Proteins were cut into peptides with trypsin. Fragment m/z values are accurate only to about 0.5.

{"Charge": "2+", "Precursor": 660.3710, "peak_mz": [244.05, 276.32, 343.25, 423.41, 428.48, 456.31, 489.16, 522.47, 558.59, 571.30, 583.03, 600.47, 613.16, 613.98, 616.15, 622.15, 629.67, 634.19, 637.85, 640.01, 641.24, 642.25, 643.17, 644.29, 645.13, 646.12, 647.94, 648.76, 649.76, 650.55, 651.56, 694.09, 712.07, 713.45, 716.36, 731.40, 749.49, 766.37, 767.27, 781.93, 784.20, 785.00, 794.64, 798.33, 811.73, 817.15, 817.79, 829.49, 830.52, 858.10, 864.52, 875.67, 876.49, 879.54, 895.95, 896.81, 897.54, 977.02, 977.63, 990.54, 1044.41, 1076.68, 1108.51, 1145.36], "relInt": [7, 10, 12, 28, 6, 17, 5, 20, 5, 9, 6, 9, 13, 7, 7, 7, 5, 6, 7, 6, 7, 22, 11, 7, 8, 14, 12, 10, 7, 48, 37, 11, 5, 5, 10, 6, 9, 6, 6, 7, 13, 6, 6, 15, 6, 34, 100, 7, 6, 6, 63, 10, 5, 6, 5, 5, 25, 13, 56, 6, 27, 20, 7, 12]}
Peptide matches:
  SGVVIDVQVFTR (prob. 99%)
Theoretical neutral mass: 1318.7245 Da | Precursor mass error: +2.2 ppm | Explained intensity: 43% | Observed mass: 1318.727 Da | Residues whose order the peaks leave open: S1-V3, T11-R12
Assignments: y2 276.32, y3 423.41, y4 522.47, y5 650.55, y6 749.49, y7 864.52, y8 977.63, y9 1076.68, b3 244.05, b4 343.25, b5 456.31, b6 571.30, b8 798.33, b9 897.54, b10 1044.41, y6-18 731.40, b9-18 879.54, a5 428.48